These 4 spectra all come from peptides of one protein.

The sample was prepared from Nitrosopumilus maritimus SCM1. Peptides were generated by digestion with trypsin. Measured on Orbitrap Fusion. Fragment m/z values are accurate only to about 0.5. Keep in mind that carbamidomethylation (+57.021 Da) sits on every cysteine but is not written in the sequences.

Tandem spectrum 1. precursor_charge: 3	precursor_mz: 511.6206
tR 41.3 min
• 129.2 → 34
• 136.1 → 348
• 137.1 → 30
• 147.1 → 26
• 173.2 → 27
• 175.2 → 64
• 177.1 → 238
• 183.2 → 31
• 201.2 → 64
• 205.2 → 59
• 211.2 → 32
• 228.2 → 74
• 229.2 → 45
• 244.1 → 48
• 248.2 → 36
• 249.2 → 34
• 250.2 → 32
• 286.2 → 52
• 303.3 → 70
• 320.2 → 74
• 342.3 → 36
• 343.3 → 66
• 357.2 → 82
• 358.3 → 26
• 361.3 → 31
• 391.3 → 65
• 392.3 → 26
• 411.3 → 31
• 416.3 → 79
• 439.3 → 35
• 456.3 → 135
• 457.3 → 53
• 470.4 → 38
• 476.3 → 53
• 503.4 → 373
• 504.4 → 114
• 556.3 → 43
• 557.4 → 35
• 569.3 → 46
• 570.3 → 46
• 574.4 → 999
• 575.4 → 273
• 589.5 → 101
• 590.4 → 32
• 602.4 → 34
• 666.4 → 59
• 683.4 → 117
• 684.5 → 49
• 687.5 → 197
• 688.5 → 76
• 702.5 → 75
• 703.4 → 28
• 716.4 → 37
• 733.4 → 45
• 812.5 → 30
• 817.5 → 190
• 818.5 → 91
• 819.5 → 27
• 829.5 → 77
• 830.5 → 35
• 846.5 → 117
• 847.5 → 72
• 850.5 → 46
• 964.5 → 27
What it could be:
#1 LNEVINYLASIQR (prob. 0.99)
Fragment assignments:
* 175.2 = y1
* 303.3 = y2
* 416.3 = y3
* 503.4 = y4
* 574.4 = y5
* 687.5 = y6
* 850.5 = y7
* 964.5 = y8
* 228.2 = b2
* 357.2 = b3
* 456.3 = b4
* 569.3 = b5
* 683.4 = b6
* 342.3 = b6++
* 846.5 = b7
* 286.2 = y2-NH3
* 211.2 = b2-NH3
* 439.3 = b4-NH3
* 136.1 = Imm-Y
* 358.3 = b3 M+1
* 457.3 = b4 M+1
* 504.4 = y4 M+1
* 575.4 = y5 M+1
* 684.5 = b6 M+1
* 688.5 = y6 M+1
* 847.5 = b7 M+1

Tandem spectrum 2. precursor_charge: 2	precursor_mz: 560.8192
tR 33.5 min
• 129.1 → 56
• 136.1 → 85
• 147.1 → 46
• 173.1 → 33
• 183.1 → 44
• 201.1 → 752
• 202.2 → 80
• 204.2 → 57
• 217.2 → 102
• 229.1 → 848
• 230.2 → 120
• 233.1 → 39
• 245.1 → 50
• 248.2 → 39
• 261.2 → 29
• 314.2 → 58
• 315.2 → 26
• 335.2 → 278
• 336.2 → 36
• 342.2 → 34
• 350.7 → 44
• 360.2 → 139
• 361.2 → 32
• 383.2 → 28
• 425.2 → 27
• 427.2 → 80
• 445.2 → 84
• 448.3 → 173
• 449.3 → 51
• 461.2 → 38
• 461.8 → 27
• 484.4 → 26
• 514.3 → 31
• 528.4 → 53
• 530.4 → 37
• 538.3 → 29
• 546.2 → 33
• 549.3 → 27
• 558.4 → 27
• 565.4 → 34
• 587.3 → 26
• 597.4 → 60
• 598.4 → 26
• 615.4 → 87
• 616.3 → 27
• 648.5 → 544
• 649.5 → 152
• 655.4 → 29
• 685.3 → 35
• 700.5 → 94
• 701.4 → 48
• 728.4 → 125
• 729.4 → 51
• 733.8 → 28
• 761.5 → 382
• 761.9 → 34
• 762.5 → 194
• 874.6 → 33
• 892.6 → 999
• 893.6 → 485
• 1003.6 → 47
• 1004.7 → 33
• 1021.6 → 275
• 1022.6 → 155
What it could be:
#1 VEMLSLISTK (prob. 0.99)
Fragment assignments:
* 147.1 = y1
* 248.2 = y2
* 335.2 = y3
* 448.3 = y4
* 648.5 = y6
* 761.5 = y7
* 892.6 = y8
* 1021.6 = y9
* 229.1 = b2
* 360.2 = b3
* 129.1 = y1-H2O
* 874.6 = y8-H2O
* 1003.6 = y9-H2O
* 342.2 = b3-H2O
* 655.4 = b6-H2O
* 201.1 = a2
* 445.2 = a4
* 361.2 = b3 M+1
* 449.3 = y4 M+1
* 649.5 = y6 M+1
* 893.6 = y8 M+1
* 1022.6 = y9 M+1

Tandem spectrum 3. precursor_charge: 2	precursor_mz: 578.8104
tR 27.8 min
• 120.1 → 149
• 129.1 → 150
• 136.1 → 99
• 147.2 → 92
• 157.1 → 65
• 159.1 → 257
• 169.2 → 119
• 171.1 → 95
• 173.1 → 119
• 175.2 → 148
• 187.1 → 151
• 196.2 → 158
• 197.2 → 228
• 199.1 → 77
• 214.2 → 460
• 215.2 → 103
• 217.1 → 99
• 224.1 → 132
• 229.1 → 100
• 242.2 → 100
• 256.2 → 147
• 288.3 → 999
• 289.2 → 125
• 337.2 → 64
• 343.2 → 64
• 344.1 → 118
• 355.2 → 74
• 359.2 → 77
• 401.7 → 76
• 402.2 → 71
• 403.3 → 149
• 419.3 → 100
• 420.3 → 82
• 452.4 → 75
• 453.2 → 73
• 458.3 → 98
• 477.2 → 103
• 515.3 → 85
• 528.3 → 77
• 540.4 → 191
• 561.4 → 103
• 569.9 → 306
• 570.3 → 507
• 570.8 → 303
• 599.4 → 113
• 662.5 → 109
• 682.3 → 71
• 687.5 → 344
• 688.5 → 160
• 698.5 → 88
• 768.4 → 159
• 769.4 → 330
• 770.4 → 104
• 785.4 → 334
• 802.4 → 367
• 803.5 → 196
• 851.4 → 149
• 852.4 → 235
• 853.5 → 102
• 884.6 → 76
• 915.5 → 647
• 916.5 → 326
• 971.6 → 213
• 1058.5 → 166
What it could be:
#1 QILDFHDLR (prob. 0.99)
Fragment assignments:
* 175.2 = y1
* 288.3 = y2
* 403.3 = y3
* 540.4 = y4
* 687.5 = y5
* 344.1 = y5++
* 802.4 = y6
* 401.7 = y6++
* 915.5 = y7
* 458.3 = y7++
* 242.2 = b2
* 355.2 = b3
* 157.1 = y1-H2O
* 785.4 = y6-NH3
* 224.1 = b2-H2O
* 337.2 = b3-H2O
* 452.4 = b4-H2O
* 599.4 = b5-H2O
* 851.4 = b7-H2O
* 852.4 = b7-NH3
* 214.2 = a2
* 569.9 = parent-H2O++
* 120.1 = Imm-F
* 688.5 = y5 M+1
* 803.5 = y6 M+1
* 853.5 = b7-NH3 M+1
* 916.5 = y7 M+1

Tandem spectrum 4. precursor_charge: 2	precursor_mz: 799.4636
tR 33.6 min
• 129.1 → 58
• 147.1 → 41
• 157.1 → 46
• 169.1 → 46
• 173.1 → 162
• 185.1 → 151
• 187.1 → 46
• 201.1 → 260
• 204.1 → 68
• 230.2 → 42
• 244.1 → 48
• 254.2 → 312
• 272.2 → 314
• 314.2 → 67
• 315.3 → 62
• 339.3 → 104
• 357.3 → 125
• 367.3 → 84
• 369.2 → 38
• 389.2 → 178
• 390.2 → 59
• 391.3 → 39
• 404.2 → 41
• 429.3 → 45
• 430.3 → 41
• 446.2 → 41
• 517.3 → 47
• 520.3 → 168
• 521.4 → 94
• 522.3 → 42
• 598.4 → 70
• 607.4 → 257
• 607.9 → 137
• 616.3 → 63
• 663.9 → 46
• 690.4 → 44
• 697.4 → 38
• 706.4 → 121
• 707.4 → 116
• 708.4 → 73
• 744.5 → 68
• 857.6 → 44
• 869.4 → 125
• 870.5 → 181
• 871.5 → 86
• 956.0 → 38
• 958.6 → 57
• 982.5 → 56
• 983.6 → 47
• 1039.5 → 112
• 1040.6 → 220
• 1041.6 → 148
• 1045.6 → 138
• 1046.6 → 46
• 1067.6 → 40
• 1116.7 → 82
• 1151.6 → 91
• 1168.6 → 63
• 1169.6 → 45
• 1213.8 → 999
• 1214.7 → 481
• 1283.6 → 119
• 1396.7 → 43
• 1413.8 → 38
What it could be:
#1 LASLPASTIQVLGAEK (prob. 0.99)
Fragment assignments:
* 147.1 = y1
* 404.2 = y4
* 517.3 = y5
* 616.3 = y6
* 744.5 = y7
* 857.6 = y8
* 429.3 = y8++
* 958.6 = y9
* 1045.6 = y10
* 1116.7 = y11
* 1213.8 = y12
* 607.4 = y12++
* 663.9 = y13++
* 1413.8 = y14
* 185.1 = b2
* 272.2 = b3
* 982.5 = b10
* 129.1 = y1-H2O
* 1396.7 = y14-NH3
* 254.2 = b3-H2O
* 367.3 = b4-H2O
* 157.1 = a2
* 244.1 = a3
* 357.3 = a4
* 1046.6 = y10 M+1
* 1214.7 = y12 M+1

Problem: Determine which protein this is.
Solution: Pre-mRNA processing ribonucleoprotein, binding domain protein (Nmar_1391, A9A3M5).

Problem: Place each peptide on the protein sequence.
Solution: LNEVINYLASIQR (42-54), VEMLSLISTK (201-210), QILDFHDLR (230-238), LASLPASTIQVLGAEK (278-293).

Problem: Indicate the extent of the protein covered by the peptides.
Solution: 48 of 470 residues covered (10%).